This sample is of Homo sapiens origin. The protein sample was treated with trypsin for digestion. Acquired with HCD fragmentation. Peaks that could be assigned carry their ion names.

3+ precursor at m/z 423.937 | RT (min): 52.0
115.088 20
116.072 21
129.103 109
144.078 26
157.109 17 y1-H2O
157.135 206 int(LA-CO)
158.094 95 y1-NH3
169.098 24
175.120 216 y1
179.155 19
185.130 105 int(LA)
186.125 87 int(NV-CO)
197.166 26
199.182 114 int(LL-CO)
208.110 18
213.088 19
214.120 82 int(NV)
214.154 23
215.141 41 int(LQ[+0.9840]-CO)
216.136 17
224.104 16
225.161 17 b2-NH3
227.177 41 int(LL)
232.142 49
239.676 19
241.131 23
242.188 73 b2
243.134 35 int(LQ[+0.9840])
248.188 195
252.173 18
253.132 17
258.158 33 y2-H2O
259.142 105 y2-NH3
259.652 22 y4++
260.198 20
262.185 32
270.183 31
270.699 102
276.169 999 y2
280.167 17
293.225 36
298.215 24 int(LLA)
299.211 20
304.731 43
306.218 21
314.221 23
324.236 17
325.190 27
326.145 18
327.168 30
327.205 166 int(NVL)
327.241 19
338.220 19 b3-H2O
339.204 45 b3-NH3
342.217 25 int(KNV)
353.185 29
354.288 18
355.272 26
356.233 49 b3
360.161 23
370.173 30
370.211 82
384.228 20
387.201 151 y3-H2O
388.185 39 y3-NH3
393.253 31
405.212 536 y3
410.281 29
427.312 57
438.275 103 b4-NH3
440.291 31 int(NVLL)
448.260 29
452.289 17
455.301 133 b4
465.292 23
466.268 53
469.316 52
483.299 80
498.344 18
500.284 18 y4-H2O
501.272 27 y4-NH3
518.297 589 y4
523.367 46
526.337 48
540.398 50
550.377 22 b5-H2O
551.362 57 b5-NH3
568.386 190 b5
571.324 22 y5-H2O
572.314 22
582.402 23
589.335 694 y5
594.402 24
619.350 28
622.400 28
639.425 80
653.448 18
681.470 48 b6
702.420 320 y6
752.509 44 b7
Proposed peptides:
* LKNVLLALQ[+0.9840]TR, probability 98%
Modifications: deamidation on Q9
Chemical formula: C57H104N16O16
Calculated mass: 1268.7816 Da
Intensity explained: 73%
Backbone bonds with an ion: 9 of 10
Protein: Follistatin-related protein 4 (FSTL4, Q6MZW2)